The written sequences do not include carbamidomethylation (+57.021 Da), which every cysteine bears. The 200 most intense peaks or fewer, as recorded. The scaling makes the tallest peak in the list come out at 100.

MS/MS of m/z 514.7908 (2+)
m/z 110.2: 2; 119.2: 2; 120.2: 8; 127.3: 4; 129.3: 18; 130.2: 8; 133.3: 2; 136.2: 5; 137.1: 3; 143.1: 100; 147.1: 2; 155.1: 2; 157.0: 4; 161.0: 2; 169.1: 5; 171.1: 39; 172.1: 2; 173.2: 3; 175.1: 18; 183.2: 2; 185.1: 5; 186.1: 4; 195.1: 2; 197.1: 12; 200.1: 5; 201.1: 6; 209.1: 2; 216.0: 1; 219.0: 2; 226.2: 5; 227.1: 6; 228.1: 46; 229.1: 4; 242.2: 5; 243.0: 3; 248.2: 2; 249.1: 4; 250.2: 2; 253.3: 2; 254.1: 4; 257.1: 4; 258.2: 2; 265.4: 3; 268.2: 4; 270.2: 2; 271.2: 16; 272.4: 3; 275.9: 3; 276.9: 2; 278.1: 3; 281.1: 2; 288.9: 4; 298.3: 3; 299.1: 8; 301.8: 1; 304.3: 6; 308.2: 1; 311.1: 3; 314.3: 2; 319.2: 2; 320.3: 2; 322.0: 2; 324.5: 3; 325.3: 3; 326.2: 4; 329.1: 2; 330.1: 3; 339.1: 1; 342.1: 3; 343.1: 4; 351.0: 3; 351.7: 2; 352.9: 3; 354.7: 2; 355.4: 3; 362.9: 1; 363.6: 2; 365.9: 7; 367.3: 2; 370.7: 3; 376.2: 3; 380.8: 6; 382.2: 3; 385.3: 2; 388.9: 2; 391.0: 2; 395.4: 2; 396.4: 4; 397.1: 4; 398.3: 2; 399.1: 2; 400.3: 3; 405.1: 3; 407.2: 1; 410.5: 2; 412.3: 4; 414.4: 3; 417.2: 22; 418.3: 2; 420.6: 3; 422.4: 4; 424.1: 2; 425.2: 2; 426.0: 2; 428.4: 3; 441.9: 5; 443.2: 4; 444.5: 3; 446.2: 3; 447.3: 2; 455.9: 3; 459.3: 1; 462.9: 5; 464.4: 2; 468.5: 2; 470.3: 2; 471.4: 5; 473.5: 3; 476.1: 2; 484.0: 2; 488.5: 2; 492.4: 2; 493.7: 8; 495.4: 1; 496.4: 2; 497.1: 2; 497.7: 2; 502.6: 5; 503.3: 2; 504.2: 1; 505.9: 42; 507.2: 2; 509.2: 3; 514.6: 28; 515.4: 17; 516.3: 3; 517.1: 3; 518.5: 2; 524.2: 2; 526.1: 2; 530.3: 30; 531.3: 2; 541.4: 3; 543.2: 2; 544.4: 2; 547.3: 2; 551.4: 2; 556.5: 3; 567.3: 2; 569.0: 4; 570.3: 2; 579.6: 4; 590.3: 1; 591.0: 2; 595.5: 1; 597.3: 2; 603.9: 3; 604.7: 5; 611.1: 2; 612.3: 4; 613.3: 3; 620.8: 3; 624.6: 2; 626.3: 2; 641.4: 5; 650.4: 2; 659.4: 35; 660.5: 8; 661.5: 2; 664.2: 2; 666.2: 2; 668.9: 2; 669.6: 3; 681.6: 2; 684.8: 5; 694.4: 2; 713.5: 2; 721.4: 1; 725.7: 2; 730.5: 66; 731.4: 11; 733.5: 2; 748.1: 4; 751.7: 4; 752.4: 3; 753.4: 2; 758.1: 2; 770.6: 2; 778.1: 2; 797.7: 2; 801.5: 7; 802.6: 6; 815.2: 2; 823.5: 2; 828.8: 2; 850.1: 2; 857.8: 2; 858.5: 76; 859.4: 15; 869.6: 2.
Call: GLGAAEILER (near certain)
Mods: none; Chemical formula: C44H77N13O15; Calculated mass: 1027.5662 Da; Mass error: +0.8 ppm; Matched intensity: 49%; Bond coverage: 7 of 9; Measured neutral mass: 1027.567 Da; Order not fixed by the main ion series: G1-L2, L8-E9
Assigned peaks: 143.1 (a2) | 171.1 (b2) | 175.1 (y1) | 200.1 (a3) | 228.1 (b3) | 271.2 (a4) | 299.1 (b4) | 417.2 (y3) | 418.3 (y3 isotope) | 505.9 (prec-H2O++) | 530.3 (y4) | 531.3 (y4 isotope) | 612.3 (b7) | 659.4 (y5) | 660.5 (y5 isotope) | 730.5 (y6) | 731.4 (y6 isotope) | 801.5 (y7) | 858.5 (y8) | 859.4 (y8 isotope)

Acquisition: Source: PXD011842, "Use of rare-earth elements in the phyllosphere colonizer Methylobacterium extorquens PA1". The analysed material came from Methylorubrum extorquens PA1. Sample conditions: strain: PA1; material: bacterial cells; setting: in planta (Arabidopsis thaliana phyllosphere). Proteins were subjected to digestion with trypsin. MS instrument: Orbitrap Fusion | fragmentation: HCD. Fragment tolerance: 0.5 m/z.